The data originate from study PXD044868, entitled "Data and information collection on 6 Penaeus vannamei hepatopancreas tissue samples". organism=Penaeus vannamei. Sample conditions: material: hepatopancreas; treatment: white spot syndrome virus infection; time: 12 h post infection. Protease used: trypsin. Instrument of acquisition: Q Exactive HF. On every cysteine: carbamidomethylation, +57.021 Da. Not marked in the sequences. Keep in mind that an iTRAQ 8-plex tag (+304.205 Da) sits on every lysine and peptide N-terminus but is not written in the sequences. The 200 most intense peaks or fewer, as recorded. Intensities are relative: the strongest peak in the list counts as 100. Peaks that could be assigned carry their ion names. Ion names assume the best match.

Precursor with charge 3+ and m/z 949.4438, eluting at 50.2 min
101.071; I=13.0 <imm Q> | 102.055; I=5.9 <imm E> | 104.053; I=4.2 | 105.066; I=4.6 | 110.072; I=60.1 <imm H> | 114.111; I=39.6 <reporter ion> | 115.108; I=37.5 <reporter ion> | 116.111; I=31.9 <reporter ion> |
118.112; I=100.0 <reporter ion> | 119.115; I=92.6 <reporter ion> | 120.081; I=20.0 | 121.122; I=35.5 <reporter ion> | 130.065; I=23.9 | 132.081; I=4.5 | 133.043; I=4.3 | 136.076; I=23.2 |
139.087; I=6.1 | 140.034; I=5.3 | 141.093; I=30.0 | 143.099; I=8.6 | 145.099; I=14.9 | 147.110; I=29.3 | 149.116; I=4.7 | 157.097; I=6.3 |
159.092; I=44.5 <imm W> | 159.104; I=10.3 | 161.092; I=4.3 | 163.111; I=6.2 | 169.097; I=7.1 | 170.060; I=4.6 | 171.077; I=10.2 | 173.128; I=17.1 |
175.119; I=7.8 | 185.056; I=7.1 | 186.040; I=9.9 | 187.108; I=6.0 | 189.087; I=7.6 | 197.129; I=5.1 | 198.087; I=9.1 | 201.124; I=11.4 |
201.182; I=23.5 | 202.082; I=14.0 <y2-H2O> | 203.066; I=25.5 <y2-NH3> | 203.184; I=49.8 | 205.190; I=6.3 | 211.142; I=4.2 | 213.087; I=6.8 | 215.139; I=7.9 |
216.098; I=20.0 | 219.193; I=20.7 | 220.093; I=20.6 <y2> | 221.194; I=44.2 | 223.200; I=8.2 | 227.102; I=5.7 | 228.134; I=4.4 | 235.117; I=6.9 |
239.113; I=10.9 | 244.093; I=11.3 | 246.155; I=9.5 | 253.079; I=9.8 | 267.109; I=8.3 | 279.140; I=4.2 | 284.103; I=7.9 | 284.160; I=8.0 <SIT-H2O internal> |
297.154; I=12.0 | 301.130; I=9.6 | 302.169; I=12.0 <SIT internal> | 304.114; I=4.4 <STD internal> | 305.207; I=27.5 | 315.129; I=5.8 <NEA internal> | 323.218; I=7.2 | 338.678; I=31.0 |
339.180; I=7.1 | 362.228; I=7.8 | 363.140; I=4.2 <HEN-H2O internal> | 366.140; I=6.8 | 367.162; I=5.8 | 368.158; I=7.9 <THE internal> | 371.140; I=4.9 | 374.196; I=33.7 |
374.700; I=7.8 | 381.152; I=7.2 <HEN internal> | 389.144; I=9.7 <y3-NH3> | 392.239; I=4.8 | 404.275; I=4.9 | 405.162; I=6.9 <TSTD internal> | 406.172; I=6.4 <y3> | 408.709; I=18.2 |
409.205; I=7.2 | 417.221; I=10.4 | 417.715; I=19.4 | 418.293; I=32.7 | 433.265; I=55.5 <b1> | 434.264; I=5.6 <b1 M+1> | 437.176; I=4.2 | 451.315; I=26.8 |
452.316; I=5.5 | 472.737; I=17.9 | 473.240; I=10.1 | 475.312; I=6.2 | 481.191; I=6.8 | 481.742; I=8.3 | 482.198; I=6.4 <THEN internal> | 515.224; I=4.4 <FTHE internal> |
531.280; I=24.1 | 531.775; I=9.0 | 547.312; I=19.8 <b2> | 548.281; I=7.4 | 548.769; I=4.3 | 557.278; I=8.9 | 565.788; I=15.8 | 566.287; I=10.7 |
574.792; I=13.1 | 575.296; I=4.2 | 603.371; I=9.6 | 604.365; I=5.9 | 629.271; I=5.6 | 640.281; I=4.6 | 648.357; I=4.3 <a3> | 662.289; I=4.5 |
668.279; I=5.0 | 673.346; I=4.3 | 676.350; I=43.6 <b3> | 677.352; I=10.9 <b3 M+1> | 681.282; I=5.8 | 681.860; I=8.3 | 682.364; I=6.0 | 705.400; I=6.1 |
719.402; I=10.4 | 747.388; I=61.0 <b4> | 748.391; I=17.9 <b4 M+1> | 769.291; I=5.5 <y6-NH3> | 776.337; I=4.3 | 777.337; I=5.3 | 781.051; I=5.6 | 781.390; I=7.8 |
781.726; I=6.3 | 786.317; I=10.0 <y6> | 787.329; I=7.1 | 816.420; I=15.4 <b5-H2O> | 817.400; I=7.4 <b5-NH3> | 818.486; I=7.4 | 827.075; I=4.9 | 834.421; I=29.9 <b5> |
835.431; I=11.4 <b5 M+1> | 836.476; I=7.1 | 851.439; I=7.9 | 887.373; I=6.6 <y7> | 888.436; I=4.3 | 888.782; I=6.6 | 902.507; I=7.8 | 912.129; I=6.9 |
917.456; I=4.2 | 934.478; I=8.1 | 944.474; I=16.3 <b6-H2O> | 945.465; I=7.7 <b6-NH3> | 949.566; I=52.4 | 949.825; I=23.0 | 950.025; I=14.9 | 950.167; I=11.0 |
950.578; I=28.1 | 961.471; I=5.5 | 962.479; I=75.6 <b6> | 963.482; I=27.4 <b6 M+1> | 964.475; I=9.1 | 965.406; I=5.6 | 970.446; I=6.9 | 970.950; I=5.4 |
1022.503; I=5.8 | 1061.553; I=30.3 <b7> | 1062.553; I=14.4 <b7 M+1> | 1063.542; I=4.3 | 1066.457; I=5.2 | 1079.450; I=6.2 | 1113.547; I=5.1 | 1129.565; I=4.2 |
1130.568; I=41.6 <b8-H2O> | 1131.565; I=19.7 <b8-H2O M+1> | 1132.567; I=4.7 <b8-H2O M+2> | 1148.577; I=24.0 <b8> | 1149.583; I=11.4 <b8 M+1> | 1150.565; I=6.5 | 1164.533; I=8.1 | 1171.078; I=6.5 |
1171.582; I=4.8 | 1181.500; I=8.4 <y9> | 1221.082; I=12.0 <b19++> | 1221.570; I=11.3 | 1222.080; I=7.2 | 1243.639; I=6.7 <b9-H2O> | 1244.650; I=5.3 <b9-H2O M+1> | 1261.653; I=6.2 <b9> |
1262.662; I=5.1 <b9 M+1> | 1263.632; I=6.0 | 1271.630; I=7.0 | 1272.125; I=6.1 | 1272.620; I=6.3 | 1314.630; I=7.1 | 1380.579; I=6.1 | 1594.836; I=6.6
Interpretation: QNEASQVSITSTDFFTHENWNS 0.99
Theoretical neutral mass: 2845.3098 Da
Precursor error: -0.1 ppm
Bonds covered: 14 of 21
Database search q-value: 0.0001
Observed mass: 2845.310 Da
Termini: one end was not made by the enzyme
Residues whose order the peaks leave open: T10-D13, H17-N19, N21-S22